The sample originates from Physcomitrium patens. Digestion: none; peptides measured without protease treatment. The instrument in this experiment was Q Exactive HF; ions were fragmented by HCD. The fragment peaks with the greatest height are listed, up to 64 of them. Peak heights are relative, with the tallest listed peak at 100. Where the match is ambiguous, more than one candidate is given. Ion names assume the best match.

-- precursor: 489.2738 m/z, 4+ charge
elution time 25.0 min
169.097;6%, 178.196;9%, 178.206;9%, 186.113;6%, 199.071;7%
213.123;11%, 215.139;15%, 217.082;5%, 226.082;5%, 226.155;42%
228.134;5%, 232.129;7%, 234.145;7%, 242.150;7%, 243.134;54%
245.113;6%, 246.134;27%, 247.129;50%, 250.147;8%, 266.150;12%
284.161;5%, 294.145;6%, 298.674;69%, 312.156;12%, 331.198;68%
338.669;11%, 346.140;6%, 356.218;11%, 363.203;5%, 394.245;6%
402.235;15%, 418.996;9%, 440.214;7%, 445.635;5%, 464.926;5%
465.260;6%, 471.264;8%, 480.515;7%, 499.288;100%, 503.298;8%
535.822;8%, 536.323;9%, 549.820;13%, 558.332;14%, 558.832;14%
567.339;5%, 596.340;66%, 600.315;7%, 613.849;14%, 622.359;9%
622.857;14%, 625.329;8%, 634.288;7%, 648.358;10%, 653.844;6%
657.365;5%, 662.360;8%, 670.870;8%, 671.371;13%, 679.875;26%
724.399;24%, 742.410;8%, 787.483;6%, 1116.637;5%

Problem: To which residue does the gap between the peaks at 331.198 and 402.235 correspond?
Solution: The residue matching the gap of 71.037 is alanine (A), residue mass 71.037.

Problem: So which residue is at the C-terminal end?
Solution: S, serine.

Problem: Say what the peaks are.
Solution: y2 +KS 234.145; y3 +P 331.198; y4 +A 402.235; y5 +P 499.288; y5 2+ 250.147; y6 +P 596.340; y6 2+ 298.674; b2 +ES 217.082; b7 742.410; b10 +KFV 1116.637; b11 2+ +Q 622.857; b12 2+ +N 679.875; b2-H2O 199.071; b3-H2O 312.156; b4-H2O 440.214; b6-H2O 625.329; b7-H2O 724.399; b10-H2O 2+ 549.820; b11-H2O 2+ 613.849; b12-H2O 2+ 670.870; PA internal 169.097; PK internal 226.155; VQ internal 228.134; IQ internal 242.150; PPA internal 266.150; PPAP internal 363.203; PAPK internal 394.245; KFVQ internal 503.298; b12-H2O 2+ isotope 671.371

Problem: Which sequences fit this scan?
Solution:
* ESIQKGVKFVQNPPAPKS 99%

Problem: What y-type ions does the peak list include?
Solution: y2, y3, y4, y5 and y6.